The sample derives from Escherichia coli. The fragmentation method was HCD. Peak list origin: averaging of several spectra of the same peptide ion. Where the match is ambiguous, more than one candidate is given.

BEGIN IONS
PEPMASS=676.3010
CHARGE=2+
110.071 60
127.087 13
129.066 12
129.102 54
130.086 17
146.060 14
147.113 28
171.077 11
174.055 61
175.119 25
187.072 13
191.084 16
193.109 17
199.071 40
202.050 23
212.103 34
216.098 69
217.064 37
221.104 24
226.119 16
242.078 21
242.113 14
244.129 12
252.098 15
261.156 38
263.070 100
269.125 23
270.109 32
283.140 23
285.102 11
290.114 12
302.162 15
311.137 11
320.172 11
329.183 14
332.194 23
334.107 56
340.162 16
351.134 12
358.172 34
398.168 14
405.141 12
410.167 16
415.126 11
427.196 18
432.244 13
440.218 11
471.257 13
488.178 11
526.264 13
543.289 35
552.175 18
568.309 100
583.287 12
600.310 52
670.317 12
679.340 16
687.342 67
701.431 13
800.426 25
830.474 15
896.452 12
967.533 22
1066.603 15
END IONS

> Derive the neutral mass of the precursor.
From (m/z − 1.00728) × 2 we get 1350.587 Da.

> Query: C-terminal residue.
Lysine, symbol K.

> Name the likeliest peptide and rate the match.
M[Oxidation]DAW[Dioxidation]LSGPNANK
Certainty: very high

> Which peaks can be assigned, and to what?
y1-H2O+ (129.102); y1-NH3+ (130.086); y1+ (147.113); b2-CH4SO+ (199.071); internal SGP (242.113); y2-NH3+ (244.129); y2+ (261.156); b2+ (263.070); internal GPN (269.125); b3-CH4SO+ (270.109); internal PNA (283.140); y3+ (332.194); b3+ (334.107); internal GPNA (340.162); internal DAW[Dioxidation] (405.141); b4-CH4SO+ (488.178); y5-NH3+ (526.264); y5+ (543.289); b4+ (552.175); y6-NH3+ (583.287); y6+ (600.310); y7-NH3+ (670.317); y7+ (687.342); y8+ (800.426)

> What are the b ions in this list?
b2, b3 and b4.

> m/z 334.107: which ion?
That's b3+ at m/z 334.107, in other words the first 3 residues (MDA), charge 1+.